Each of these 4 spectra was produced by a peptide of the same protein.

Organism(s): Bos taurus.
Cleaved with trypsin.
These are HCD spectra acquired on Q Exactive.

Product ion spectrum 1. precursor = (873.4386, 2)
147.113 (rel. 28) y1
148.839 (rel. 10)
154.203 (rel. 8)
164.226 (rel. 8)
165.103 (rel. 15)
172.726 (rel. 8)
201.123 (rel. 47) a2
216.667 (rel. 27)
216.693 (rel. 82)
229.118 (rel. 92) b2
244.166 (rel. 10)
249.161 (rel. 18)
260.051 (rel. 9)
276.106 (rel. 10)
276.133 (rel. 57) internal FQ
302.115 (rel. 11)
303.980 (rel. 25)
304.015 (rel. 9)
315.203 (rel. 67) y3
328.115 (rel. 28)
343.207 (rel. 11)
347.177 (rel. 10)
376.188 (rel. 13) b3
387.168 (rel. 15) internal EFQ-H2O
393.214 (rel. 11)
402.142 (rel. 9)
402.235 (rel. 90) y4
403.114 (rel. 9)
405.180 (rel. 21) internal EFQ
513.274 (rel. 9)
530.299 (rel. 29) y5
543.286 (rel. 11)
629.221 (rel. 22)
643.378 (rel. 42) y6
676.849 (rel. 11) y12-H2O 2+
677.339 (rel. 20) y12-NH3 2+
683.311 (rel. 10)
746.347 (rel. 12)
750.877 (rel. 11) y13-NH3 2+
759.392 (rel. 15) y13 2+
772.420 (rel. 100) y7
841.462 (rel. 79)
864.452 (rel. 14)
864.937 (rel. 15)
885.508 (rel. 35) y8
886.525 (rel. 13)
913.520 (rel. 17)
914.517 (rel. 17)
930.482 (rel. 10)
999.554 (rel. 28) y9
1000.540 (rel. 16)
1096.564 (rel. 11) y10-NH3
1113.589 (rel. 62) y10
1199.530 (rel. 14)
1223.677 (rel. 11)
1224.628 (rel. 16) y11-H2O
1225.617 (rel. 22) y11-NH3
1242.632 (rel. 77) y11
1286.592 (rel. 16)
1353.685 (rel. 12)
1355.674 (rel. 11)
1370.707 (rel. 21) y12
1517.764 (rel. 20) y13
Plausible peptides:
1) VEFQENNIELQSPAK | 99%

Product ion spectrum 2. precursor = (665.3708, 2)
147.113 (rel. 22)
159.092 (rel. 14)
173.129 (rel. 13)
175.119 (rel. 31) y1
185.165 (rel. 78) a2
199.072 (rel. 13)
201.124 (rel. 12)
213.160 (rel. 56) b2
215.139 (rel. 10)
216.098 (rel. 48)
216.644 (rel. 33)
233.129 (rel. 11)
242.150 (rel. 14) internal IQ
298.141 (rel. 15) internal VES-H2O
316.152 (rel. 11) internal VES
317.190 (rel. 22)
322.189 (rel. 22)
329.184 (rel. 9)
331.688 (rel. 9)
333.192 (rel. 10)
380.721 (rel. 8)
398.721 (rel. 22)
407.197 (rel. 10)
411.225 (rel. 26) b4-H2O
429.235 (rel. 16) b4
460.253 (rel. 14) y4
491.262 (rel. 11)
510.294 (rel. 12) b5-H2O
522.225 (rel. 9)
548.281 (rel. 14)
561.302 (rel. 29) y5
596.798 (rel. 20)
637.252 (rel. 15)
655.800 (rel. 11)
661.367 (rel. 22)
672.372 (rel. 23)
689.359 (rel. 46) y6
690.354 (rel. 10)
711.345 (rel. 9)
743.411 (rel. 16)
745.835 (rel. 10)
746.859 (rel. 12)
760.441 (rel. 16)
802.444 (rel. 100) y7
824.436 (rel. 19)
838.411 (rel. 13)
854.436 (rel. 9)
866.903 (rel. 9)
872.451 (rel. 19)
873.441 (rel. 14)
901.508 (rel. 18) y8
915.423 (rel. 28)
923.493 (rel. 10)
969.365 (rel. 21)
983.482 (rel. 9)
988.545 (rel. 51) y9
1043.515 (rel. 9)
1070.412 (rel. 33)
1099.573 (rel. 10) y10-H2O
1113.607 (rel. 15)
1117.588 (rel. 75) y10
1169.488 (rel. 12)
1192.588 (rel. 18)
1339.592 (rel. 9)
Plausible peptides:
1) LVESVIQTAVDR | 99%
Another precursor seems to contribute: SQLQEAPLEWK (2+, m/z 664.85): 147.113 (y1), 216.098 (b2), 329.184 (b3), 333.192 (y2), 672.372 (y5), 743.411 (y6), 872.451 (y7)

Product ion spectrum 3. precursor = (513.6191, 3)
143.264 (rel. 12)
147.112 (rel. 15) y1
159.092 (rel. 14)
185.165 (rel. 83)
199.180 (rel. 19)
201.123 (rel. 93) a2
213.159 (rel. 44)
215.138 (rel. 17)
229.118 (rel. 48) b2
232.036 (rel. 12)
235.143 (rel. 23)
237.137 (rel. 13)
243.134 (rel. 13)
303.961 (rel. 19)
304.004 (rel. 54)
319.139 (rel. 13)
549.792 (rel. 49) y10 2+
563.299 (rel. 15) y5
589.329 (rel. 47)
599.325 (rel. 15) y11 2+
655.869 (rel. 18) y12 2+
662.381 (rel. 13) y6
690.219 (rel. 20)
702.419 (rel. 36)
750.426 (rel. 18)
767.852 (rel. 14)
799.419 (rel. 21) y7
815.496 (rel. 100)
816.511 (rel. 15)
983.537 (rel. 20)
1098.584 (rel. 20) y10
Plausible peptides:
1) VEIVAEVHVSTVEK | 99%

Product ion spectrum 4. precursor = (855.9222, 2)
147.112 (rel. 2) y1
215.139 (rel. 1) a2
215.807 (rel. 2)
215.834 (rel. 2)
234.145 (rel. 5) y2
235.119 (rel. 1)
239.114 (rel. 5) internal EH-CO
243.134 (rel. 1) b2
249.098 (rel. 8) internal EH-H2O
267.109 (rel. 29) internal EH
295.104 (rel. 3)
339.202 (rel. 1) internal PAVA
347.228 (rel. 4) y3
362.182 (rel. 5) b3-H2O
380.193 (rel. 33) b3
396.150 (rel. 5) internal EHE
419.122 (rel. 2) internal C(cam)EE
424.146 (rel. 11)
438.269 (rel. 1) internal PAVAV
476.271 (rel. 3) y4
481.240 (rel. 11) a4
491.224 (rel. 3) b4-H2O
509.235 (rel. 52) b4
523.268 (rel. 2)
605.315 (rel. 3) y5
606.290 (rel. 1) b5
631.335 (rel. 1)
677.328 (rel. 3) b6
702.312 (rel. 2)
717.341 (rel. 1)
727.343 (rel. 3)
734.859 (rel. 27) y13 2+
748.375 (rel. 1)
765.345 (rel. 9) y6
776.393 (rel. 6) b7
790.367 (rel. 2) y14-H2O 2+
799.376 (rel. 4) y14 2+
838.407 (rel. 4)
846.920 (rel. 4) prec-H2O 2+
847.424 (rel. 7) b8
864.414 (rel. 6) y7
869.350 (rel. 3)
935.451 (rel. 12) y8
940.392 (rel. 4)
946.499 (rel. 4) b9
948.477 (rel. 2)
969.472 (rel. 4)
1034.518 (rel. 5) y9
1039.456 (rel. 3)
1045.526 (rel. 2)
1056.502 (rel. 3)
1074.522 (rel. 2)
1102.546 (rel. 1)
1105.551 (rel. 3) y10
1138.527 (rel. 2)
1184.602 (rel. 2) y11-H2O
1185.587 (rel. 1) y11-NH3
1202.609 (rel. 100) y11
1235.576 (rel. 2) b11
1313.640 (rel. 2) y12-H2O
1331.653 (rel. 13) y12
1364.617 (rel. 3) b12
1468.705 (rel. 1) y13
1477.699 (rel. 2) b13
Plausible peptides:
1) LEHEPAVAVC(cam)EELSK | 99%

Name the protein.
A-kinase anchoring protein 12 (AKAP12, A0A3Q1MSB2).